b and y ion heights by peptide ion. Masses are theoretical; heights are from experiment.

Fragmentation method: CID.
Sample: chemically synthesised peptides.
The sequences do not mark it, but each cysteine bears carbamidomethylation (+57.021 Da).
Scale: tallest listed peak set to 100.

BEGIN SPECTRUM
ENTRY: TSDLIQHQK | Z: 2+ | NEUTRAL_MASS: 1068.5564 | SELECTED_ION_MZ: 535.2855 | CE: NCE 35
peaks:
189.087,8 <b2>
275.171,24 <y2>
304.114,56 <b3>
327.190,3 <y5^2>
383.732,26 <y6^2>
412.230,54 <y3>
417.198,42 <b4>
441.246,85 <y7^2>
462.233,2 <b8^2>
484.762,57 <y8^2>
530.282,1 <b5>
540.289,9 <y4>
653.373,100 <y5>
658.341,9 <b6>
766.457,42 <y6>
795.400,49 <b7>
881.484,47 <y7>
923.458,26 <b8>
968.516,3 <y8>
END SPECTRUM

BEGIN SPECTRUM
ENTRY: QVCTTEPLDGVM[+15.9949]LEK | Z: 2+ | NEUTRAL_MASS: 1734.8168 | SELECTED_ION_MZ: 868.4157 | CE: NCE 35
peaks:
388.165,2 <b3>
389.239,2 <y3>
489.213,2 <b4>
536.275,8 <y4>
590.260,2 <b5>
692.365,14 <y6>
719.303,13 <b6>
754.852,12 <y13^2>
804.386,2 <y14^2>
807.392,8 <y7>
929.440,2 <b8>
1017.529,100 <y9>
1044.467,4 <b9>
1146.571,19 <y10>
1200.557,3 <b11>
1247.619,9 <y11>
1348.667,7 <y12>
1508.697,7 <y13>
1589.719,2 <b14>
END SPECTRUM

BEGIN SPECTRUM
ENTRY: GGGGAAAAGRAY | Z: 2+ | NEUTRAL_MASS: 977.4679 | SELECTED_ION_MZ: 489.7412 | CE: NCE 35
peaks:
182.081,21 <y1>
229.093,5 <b4>
253.118,19 <y2>
300.130,29 <b5>
363.686,13 <b10^2>
371.167,49 <b6>
399.204,47 <b11^2>
404.209,2 <y9^2>
409.219,12 <y3>
432.720,4 <y10^2>
442.204,45 <b7>
461.230,2 <y11^2>
466.241,100 <y4>
513.242,47 <b8>
537.278,86 <y5>
570.263,6 <b9>
608.315,80 <y6>
679.352,56 <y7>
726.364,32 <b10>
750.389,5 <y8>
797.401,42 <b11>
END SPECTRUM

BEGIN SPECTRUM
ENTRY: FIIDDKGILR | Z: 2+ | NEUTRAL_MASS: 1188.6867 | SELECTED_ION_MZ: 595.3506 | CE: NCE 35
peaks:
175.119,2 <y1>
261.160,21 <b2>
288.203,4 <y2>
293.705,2 <y5^2>
351.219,16 <y6^2>
374.244,3 <b3>
401.287,3 <y3>
408.732,9 <y7^2>
458.309,27 <y4>
465.274,100 <y8^2>
489.271,5 <b4>
521.816,14 <y9^2>
586.404,32 <y5>
604.298,5 <b5>
701.430,26 <y6>
732.393,2 <b6>
816.457,44 <y7>
902.498,3 <b8>
929.541,65 <y8>
1015.582,4 <b9>
END SPECTRUM

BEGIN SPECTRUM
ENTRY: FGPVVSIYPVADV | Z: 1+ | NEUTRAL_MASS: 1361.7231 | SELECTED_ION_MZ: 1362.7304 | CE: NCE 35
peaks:
500.271,22 <y5>
587.319,4 <b6>
663.335,58 <y6>
700.403,8 <b7>
776.419,4 <y7>
863.451,100 <y8>
962.519,19 <y9>
1059.587,31 <b10>
1061.588,5 <y10>
1130.625,40 <b11>
1215.662,4 <y12>
1245.651,84 <b12>
END SPECTRUM

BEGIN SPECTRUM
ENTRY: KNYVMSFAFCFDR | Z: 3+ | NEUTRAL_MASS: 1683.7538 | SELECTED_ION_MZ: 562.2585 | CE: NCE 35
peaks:
175.119,5 <y1>
219.111,2 <y3^2>
243.145,3 <b2>
290.146,11 <y2>
299.126,13 <y4^2>
318.662,2 <b5^2>
362.178,5 <b6^2>
372.660,71 <y5^2>
406.208,5 <b3>
408.179,27 <y6^2>
435.713,19 <b7^2>
437.214,47 <y3>
471.231,92 <b8^2>
481.713,15 <y7^2>
505.277,16 <b4>
525.229,19 <y8^2>
544.765,70 <b9^2>
590.749,6 <y9^2>
597.245,74 <y4>
624.781,21 <b10^2>
636.317,11 <b5>
640.284,3 <y10^2>
698.315,13 <b11^2>
723.349,16 <b6>
744.313,100 <y5>
755.828,13 <b12^2>
778.837,2 <y12^2>
815.350,30 <y6>
870.418,26 <b7>
941.455,32 <b8>
962.419,2 <y7>
1049.451,2 <y8>
1088.523,4 <b9>
END SPECTRUM

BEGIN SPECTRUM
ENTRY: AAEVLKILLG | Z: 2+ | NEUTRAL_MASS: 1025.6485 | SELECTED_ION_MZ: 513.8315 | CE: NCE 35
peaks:
189.123,18 <y2>
272.124,14 <b3>
302.207,5 <y3>
328.739,1 <y6^2>
371.193,22 <b4>
415.292,9 <y4>
419.773,18 <b8^2>
442.794,23 <y8^2>
476.315,100 <b9^2>
478.313,3 <y9^2>
484.277,45 <b5>
543.386,37 <y5>
612.372,9 <b6>
656.471,53 <y6>
725.456,14 <b7>
755.539,24 <y7>
838.540,82 <b8>
884.582,10 <y8>
951.624,1 <b9>
END SPECTRUM

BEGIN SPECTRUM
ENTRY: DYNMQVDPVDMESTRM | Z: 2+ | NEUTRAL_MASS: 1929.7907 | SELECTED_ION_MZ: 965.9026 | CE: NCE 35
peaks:
306.159,3 <y2>
393.140,9 <b3>
407.207,3 <y3>
494.239,16 <y4>
524.181,11 <b4>
623.282,15 <y5>
652.240,11 <b5>
704.316,2 <y12^2>
751.308,35 <b6>
754.322,16 <y6>
769.836,5 <y13^2>
826.857,7 <y14^2>
866.335,21 <b7>
869.349,28 <y7>
891.377,33 <b15^2>
908.389,5 <y15^2>
1062.456,14 <b9>
1065.470,71 <y9>
1177.483,6 <b10>
1180.497,100 <y10>
1279.566,36 <y11>
1308.524,8 <b11>
1407.624,15 <y12>
1437.566,11 <b12>
1524.598,3 <b13>
1538.665,5 <y13>
1625.646,3 <b14>
END SPECTRUM

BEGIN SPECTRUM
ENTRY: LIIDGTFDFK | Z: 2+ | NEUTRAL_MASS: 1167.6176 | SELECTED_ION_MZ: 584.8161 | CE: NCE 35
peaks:
227.175,24 <b2>
294.181,10 <y2>
340.259,6 <b3>
357.676,2 <y6^2>
409.208,6 <y3>
455.286,10 <b4>
471.732,24 <y8^2>
512.308,4 <b5>
528.274,7 <y9^2>
556.277,32 <y4>
613.356,2 <b6>
657.324,3 <y5>
714.346,16 <y6>
760.424,4 <b7>
829.373,27 <y7>
875.451,14 <b8>
942.457,100 <y8>
1022.519,3 <b9>
1055.541,2 <y9>
END SPECTRUM

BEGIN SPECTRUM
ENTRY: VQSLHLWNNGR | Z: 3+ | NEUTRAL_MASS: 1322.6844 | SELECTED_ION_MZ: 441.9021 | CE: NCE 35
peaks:
228.134,7 <b2>
315.166,1 <b3>
380.198,3 <y6^2>
432.740,3 <b7^2>
448.728,6 <y7^2>
460.226,4 <y4>
505.270,3 <y8^2>
548.786,100 <y9^2>
565.309,2 <b5>
612.815,7 <y10^2>
646.306,5 <y5>
759.390,2 <y6>
END SPECTRUM

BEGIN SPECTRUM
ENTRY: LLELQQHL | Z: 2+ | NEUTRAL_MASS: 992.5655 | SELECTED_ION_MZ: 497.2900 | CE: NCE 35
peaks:
227.175,37 <b2>
263.143,2 <y4^2>
269.161,6 <y2>
356.218,18 <b3>
384.206,11 <y6^2>
397.219,9 <y3>
431.743,40 <b7^2>
440.748,30 <y7^2>
469.302,21 <b4>
525.278,16 <y4>
597.361,6 <b5>
638.362,33 <y5>
725.419,3 <b6>
767.405,100 <y6>
862.478,7 <b7>
880.489,6 <y7>
END SPECTRUM

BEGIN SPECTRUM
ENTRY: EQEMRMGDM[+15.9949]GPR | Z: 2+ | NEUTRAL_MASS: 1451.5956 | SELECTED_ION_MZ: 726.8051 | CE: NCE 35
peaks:
476.229,55 <y4>
533.733,20 <y9^2>
591.255,4 <y5>
598.254,5 <y10^2>
648.277,7 <y6>
662.284,38 <y11^2>
674.293,4 <b5>
779.317,4 <y7>
977.382,100 <b8>
END SPECTRUM

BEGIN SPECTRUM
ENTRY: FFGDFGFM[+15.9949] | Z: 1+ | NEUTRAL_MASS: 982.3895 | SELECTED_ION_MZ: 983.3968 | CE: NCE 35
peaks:
295.144,2 <b2>
313.122,6 <y2>
352.166,7 <b3>
370.143,6 <y3>
467.193,15 <b4>
517.212,27 <y4>
614.261,29 <b5>
632.238,8 <y5>
671.282,32 <b6>
689.260,32 <y6>
818.351,100 <b7>
836.328,6 <y7>
END SPECTRUM